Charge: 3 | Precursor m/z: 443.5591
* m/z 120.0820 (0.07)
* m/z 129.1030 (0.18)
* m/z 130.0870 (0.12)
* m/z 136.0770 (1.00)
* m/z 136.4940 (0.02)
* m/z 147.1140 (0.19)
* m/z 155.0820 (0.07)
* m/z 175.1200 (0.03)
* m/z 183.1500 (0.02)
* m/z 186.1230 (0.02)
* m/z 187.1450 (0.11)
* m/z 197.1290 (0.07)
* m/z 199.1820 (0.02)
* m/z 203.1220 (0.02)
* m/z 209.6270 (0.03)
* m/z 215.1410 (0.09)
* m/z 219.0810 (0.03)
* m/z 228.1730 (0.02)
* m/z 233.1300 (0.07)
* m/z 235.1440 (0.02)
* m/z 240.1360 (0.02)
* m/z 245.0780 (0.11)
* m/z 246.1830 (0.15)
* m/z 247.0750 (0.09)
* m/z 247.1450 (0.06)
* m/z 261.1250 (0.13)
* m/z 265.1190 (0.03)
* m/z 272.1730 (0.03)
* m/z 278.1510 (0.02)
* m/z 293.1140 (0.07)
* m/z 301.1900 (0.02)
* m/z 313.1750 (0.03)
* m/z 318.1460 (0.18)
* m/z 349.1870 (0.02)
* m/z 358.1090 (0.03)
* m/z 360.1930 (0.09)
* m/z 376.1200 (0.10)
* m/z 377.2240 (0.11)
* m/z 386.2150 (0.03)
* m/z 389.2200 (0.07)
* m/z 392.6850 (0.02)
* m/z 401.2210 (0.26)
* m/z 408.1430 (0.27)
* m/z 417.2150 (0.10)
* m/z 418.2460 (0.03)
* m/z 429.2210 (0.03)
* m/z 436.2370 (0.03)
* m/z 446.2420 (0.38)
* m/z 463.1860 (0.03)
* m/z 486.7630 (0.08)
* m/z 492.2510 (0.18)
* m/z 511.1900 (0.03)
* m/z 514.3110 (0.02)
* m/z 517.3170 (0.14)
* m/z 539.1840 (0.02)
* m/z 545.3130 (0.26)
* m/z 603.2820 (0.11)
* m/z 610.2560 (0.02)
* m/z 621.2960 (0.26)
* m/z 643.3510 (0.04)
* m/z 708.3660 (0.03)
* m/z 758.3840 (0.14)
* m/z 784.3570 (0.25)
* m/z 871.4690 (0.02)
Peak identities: 129.1030: y1-H2O, 130.0870: y1-NH3, 136.0770: imm. Y, 147.1140: y1, 155.0820: internal GP, 186.1230: b2, 219.0810: internal DM-CO, 228.1730: y2-H2O, 233.1300: internal PY-CO, 245.0780: internal ED, 246.1830: y2, 247.0750: internal DM, 261.1250: internal PY, 265.1190: internal YE-CO, 293.1140: internal YE, 318.1460: internal GPY, 358.1090: internal EDM-H2O, 360.1930: y3-NH3, 376.1200: internal EDM, 377.2240: y3, 392.6850: y6²⁺, 408.1430: internal YED, 417.2150: internal GPYV, 418.2460: a4, 429.2210: b4-NH3, 446.2420: b4, 492.2510: y4, 517.3170: a5, 539.1840: internal YEDM, 545.3130: b5, 603.2820: y5-H2O, 621.2960: y5, 708.3660: b6, 784.3570: y6
ID: KGPYVYEDMVK
Match probability: 99%
Alternatives: none
Modified residues: none
Theoretical neutral mass: 1327.6482 Da
Bonds covered: 8 of 10
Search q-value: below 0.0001

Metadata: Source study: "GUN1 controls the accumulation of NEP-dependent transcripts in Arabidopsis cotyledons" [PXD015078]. Species of origin: Arabidopsis thaliana. Conditions of this sample: strain: Col-0; genotype: wild type; material: seedlings (cotyledons); treatment: lincomycin; time: 6 days after sowing; extract: soluble protein fraction. Digestion enzyme: trypsin. The mass spectrometer used for acquisition was Q Exactive.